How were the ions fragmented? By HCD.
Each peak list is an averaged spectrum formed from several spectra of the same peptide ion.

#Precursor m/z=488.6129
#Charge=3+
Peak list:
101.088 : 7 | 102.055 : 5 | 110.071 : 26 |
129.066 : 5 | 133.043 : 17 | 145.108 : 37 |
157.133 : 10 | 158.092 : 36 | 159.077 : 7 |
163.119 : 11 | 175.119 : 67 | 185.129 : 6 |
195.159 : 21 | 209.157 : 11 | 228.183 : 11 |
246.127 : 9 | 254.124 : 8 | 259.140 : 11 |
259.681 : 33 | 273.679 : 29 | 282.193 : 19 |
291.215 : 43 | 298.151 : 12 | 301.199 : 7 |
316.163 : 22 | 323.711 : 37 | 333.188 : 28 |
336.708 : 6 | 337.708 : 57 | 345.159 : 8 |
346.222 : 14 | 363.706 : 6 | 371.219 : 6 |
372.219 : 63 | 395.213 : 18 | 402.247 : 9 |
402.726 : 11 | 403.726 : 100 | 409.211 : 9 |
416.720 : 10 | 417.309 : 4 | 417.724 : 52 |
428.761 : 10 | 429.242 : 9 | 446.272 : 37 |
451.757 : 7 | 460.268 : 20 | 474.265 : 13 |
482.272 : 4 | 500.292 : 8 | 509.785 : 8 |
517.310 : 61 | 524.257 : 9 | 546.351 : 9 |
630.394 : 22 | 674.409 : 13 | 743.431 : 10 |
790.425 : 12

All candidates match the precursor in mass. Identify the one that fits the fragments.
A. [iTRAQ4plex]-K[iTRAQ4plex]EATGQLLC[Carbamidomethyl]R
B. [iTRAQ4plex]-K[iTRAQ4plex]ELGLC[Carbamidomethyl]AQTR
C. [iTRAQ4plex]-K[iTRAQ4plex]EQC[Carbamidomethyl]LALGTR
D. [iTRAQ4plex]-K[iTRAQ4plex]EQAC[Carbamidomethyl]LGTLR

The peptide is [iTRAQ4plex]-K[iTRAQ4plex]EQC[Carbamidomethyl]LALGTR (C). Tally of matched b and y ions: 6 for A, 6 for B, 15 for C and 11 for D.

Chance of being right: 99%
Matched peaks: {"175.119": "y1", "517.310": "y5", "337.708": "b3++", "417.724": "b4++", "446.272": "y4", "145.108": "intact tag", "158.092": "y1-NH3", "273.679": "b2++", "333.188": "y3", "630.394": "y6", "316.163": "y3-NH3", "133.043": "C(cam) immonium", "674.409": "b3", "474.265": "b5++", "790.425": "y7", "259.140": "y2-NH3", "209.157": "b1++", "157.133": "internal LA-CO", "429.242": "y4-NH3", "409.211": "b4-NH3++", "546.351": "b2", "345.159": "internal C[Carbamidomethyl]LA", "509.785": "b6++", "159.077": "internal GT", "185.129": "internal LA", "102.055": "E immonium", "417.309": "b1"}